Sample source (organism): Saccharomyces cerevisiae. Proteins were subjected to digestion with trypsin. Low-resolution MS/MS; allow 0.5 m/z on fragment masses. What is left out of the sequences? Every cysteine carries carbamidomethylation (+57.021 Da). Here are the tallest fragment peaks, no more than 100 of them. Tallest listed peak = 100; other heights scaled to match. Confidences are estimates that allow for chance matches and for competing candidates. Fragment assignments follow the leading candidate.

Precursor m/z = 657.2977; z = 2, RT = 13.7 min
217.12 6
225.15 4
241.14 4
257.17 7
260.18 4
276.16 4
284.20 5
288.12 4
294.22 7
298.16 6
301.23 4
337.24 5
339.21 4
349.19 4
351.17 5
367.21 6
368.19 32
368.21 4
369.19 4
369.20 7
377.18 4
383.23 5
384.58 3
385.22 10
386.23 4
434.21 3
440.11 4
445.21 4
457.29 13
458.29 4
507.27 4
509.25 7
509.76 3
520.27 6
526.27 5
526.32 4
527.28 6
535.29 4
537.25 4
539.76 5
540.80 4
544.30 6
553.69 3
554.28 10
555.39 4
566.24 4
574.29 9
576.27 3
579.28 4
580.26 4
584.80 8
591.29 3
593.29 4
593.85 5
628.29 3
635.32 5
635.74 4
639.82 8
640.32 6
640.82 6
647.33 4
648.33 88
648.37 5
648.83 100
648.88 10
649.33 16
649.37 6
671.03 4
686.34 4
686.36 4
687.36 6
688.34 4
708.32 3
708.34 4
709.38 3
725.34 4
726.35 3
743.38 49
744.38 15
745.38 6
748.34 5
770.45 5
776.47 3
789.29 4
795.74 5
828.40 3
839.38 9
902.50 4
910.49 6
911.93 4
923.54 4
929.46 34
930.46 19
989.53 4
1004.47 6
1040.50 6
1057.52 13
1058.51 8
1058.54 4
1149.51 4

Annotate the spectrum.
y3 +FYK = 457.29 | y5 +ND = 686.36 | y6 +G = 743.38 | y7 +W = 929.46 | y8 +Q = 1057.52 | b2 +QQ = 257.17 | b3 +Q = 385.22 | b5 +WG = 628.29 | b8 +NDF = 1004.47 | y8-17 = 1040.50 | b3-18 = 367.21 | b3-17 = 368.19 | b7-18 = 839.38 | b9-18 = 1149.51 | b4-17 or y4-18 = 554.28 | precursor-18(2+) = 648.33 | y3 13C = 458.29 | y6 13C = 744.38 | y7 13C = 930.46 | y8 13C = 1058.51

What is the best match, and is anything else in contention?
* QQQWGNDFYK - secure

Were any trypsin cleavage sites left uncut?
Zero missed sites.

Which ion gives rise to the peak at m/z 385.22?
At m/z 385.22 the ion is b3, which denotes the first 3 residues (QQQ), charge 1+.

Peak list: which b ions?
b2, b3, b5 and b8.